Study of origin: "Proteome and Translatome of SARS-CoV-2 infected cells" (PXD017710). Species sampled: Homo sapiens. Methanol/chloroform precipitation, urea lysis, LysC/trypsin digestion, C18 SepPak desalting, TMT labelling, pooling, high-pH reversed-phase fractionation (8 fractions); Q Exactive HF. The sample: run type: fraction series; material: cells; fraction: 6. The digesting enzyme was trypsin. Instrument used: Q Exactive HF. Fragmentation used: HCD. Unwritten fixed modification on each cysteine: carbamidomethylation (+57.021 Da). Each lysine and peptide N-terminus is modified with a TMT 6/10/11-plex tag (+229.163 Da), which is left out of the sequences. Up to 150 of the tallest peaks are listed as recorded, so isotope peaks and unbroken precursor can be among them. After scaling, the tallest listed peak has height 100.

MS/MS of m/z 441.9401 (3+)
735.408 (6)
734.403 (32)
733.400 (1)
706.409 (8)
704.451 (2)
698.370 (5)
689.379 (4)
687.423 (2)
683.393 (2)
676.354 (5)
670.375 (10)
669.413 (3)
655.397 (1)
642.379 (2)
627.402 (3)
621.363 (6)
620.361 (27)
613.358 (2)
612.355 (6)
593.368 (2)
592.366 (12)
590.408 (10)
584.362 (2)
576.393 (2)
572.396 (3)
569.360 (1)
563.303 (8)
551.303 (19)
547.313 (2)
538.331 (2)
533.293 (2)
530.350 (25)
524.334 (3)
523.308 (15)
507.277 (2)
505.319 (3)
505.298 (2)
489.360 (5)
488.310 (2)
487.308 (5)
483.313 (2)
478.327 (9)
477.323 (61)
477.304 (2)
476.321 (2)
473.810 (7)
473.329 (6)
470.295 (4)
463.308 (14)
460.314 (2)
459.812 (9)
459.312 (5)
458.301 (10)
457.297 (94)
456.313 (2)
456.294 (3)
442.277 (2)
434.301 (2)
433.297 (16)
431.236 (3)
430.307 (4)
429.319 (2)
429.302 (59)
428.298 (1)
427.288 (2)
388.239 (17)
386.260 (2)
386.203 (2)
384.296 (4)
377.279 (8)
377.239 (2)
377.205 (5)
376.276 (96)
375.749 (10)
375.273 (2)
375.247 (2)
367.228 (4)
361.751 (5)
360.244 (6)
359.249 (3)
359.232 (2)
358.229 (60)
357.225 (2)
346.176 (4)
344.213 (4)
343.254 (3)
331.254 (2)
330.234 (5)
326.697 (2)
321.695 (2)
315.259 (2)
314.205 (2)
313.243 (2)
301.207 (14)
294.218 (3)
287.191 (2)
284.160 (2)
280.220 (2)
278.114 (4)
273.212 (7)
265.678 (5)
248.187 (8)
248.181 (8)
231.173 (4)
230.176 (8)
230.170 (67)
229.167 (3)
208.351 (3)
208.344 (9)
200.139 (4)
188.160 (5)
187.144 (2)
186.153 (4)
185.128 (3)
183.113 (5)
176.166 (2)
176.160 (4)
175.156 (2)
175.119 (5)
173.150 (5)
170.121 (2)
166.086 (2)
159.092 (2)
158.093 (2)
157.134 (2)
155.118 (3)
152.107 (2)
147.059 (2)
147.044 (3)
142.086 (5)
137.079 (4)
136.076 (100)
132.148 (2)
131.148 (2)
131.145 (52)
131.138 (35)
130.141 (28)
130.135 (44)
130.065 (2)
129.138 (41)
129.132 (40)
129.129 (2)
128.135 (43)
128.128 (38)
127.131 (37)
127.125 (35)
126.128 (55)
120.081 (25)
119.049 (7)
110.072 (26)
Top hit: AGVYNLTK, very high, 99%
PTMs: only the fixed ones; Precursor mass error: +1.6 ppm; Intensity explained: 71%; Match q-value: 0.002; Protein match: Peroxisomal trans-2-enoyl-CoA reductase (PECR, Q9BY49); Location: 176-183; Taxon: Homo sapiens; Observed mass: 1322.798 Da; Order not fixed by the main ion series: none
Peak labels:
126.128 reporter ion
127.125 reporter ion
127.131 reporter ion
128.128 reporter ion
128.135 reporter ion
129.129 reporter ion
129.132 reporter ion
129.138 reporter ion
130.135 reporter ion
130.141 reporter ion
131.138 reporter ion
131.145 reporter ion
131.148 reporter ion
132.148 reporter ion M+1
136.076 imm Y
137.079 imm Y M+1
230.170 tag ion
231.173 tag ion M+1
273.212 a1+
278.114 int(YN)
287.191 y3-NH3++
301.207 b1+
330.234 a2+
344.213 y4-NH3++
358.229 b2+
359.232 b2+ M+1
359.249 y1-NH3+
376.276 y1+
377.279 y1+ M+1
429.302 a3+
430.307 a3+ M+1
457.297 b3+
458.301 b3+ M+1
459.312 y2-H2O+
460.314 y2-H2O+ M+1
477.323 y2+
478.327 y2+ M+1
572.396 y3-H2O+
590.408 y3+
592.366 a4+
593.368 a4+ M+1
620.361 b4+
621.363 b4+ M+1
687.423 y4-NH3+
704.451 y4+
706.409 a5+
734.403 b5+
735.408 b5+ M+1